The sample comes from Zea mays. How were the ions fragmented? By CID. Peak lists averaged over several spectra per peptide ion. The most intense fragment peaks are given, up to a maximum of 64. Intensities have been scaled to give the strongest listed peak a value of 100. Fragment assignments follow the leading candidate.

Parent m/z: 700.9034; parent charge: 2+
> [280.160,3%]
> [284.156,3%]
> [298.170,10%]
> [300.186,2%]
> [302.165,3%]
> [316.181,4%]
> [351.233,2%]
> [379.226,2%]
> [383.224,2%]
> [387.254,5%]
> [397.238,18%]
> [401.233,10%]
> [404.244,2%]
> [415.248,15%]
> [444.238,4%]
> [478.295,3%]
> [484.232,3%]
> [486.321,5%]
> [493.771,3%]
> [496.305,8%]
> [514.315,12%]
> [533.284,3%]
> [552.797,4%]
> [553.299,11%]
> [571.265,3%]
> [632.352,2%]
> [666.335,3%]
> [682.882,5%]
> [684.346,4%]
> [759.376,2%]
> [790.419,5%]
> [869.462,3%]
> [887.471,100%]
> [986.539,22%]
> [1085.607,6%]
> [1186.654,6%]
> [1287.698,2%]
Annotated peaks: 404.244: y4; 533.284: y5; 632.352: y6; 790.419: y8; 887.471: y9; 444.238: y9++; 986.539: y10; 493.771: y10++; 1085.607: y11; 1186.654: y12; 1287.698: y13; 316.181: b3; 415.248: b4; 514.315: b5; 300.186: y3-NH3; 869.462: y9-H2O; 298.170: b3-H2O; 397.238: b4-H2O; 496.305: b5-H2O; 387.254: a4; 486.321: a5; 284.156: int TTV-H2O; 302.165: int TTV; 401.233: int TTVV; 484.232: int PGTVE; 571.265: int PGTVES
Match: ITTVVPGTVESIGK (confidence 0.99)
Chemical formula: C62H109N15O21
Theoretical neutral mass: 1399.7922 Da
Order not shown by the fragments: G7-T8, S11-K14